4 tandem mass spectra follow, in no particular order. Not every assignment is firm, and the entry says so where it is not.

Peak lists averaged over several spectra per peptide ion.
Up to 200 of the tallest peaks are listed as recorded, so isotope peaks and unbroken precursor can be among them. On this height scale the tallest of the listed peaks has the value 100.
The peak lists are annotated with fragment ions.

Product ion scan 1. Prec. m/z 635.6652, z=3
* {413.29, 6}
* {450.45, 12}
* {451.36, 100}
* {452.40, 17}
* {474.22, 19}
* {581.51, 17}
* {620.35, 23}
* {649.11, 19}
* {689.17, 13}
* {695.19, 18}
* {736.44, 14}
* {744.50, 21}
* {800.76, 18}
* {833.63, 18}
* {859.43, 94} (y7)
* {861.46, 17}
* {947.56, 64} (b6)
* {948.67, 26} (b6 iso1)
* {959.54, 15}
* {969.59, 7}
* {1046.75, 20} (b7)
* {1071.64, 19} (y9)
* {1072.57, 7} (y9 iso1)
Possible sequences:
  (+304.21)-MLDAVLVNMNMHGR: 0.60

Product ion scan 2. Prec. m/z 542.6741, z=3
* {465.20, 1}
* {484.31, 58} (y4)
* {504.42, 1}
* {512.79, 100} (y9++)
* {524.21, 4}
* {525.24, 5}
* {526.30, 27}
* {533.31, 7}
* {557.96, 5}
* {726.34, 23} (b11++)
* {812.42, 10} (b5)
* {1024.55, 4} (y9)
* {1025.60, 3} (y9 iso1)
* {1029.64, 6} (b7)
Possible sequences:
  (+304.21)-LLAPLGC(+57.02)LPIVR: 0.90
Mods: an iTRAQ 8-plex tag on the N-terminus and carbamidomethylation on C7 | Chemical formula: C68[13C]7H132N19[15N]O17S | Calculated monoisotopic mass: 1625.0005 Da | Intensity explained: 81% | Taxon: Arabidopsis thaliana

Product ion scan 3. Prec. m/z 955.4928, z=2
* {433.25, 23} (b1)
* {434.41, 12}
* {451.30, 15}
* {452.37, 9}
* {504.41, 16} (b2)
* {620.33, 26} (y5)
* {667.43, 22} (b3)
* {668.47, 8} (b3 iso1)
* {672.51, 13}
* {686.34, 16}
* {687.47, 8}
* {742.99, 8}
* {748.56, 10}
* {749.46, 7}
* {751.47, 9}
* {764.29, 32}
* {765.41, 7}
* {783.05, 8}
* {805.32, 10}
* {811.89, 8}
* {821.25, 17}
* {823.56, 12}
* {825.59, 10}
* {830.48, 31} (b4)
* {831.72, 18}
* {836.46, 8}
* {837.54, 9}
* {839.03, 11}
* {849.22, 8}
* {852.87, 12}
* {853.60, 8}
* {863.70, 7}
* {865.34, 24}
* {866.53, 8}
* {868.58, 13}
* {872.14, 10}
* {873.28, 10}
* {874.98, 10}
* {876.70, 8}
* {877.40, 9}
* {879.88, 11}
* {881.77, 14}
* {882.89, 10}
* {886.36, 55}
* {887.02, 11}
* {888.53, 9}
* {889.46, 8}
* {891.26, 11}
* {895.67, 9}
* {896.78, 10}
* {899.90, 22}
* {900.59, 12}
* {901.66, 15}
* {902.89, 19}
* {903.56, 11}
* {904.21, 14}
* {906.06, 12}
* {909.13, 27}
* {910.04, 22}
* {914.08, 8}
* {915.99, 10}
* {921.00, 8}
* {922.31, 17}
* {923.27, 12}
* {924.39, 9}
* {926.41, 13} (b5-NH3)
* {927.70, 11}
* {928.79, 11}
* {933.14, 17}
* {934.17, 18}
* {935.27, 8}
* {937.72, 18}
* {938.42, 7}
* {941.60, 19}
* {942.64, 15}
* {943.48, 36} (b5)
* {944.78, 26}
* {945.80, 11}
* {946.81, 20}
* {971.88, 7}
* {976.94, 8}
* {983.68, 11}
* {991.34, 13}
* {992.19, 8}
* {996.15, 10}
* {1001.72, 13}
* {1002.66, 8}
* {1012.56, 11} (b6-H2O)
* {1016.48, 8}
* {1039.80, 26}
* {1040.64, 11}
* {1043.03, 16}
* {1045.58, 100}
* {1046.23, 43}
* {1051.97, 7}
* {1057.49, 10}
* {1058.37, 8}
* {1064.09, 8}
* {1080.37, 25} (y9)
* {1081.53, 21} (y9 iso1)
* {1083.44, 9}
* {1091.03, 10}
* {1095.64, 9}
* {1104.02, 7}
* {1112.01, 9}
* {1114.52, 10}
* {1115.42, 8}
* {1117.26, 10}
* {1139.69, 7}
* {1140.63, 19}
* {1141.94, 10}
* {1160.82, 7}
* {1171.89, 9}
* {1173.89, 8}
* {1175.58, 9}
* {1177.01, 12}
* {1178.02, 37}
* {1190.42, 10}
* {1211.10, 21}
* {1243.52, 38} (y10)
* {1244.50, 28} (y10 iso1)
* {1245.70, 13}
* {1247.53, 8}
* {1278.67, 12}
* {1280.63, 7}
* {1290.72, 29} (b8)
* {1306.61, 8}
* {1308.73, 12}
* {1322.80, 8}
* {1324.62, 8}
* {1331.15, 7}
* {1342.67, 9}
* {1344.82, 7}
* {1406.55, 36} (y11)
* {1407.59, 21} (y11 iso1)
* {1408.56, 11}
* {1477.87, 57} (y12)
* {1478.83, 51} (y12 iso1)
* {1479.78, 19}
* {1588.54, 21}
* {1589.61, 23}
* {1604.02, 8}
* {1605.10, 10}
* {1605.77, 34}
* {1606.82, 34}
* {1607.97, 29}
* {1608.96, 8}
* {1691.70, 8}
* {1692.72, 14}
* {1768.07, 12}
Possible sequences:
  (+304.21)-QAYYLSMEFLQGR: 0.99
Mods: an iTRAQ 8-plex tag on the N-terminus | Chemical formula: C80[13C]7H132N21[15N]O24S | Calculated monoisotopic mass: 1908.9711 Da | Intensity explained: 21% | Taxon: Arabidopsis thaliana

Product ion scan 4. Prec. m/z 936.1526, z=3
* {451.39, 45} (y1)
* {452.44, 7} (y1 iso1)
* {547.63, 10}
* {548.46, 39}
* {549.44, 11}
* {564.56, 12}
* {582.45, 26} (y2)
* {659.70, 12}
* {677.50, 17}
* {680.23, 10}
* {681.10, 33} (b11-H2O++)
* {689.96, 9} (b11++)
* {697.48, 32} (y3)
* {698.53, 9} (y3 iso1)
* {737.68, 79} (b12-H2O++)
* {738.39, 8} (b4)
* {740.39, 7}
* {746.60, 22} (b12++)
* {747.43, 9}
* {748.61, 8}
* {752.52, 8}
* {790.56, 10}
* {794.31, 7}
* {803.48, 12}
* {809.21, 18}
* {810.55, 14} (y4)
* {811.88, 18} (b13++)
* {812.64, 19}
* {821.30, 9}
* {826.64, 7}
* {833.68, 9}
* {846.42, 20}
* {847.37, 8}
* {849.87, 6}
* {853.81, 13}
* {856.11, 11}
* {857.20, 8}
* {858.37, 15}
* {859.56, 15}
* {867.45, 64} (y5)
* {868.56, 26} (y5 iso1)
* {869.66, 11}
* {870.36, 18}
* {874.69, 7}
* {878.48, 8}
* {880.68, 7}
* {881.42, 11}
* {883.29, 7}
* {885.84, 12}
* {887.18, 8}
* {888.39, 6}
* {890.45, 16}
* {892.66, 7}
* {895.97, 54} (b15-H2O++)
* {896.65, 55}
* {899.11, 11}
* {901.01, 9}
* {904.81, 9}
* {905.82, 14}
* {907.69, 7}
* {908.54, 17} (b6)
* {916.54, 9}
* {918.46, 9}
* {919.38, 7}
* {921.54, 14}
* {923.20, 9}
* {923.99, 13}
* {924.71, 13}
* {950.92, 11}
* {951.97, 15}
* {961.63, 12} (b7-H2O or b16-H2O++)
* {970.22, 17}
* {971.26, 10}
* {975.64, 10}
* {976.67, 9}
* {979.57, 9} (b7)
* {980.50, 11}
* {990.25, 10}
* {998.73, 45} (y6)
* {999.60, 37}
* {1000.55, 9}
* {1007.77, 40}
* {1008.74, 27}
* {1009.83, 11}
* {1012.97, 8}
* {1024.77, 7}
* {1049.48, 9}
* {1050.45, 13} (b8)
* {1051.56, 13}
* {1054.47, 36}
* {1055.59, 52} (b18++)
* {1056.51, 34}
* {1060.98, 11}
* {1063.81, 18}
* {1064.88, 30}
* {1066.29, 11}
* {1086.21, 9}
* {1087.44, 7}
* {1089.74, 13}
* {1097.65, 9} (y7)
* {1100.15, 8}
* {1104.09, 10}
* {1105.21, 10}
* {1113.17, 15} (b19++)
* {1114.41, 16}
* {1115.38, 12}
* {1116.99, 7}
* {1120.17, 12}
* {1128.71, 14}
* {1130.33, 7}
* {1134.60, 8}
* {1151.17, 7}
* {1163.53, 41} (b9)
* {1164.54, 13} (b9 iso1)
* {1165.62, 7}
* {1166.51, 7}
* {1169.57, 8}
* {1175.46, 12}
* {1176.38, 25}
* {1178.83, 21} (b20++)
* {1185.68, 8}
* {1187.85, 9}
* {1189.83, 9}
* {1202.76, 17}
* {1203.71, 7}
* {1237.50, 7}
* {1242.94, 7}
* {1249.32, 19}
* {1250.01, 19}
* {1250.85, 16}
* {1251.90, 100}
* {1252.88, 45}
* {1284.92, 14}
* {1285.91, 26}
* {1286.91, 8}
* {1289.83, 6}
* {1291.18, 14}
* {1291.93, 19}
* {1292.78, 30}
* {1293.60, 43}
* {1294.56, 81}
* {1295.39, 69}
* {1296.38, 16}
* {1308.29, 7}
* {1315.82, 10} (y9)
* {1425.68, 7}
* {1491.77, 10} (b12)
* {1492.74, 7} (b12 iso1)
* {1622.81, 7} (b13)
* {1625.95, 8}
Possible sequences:
  (+304.21)-SGC(+57.02)EGIAAINTIMSVMGIDMK(+304.21): 0.90
Mods: an iTRAQ 8-plex tag on the N-terminus, carbamidomethylation on C3 and an iTRAQ 8-plex tag on K21 | Chemical formula: C104[13C]14H204N30[15N]2O37S4 | Calculated monoisotopic mass: 2805.4358 Da | Intensity explained: 28% | Taxon: Arabidopsis thaliana

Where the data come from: Sample organism: Arabidopsis thaliana. Spectra were acquired by CID fragmentation. Expect fragment mass errors of up to 0.5 m/z.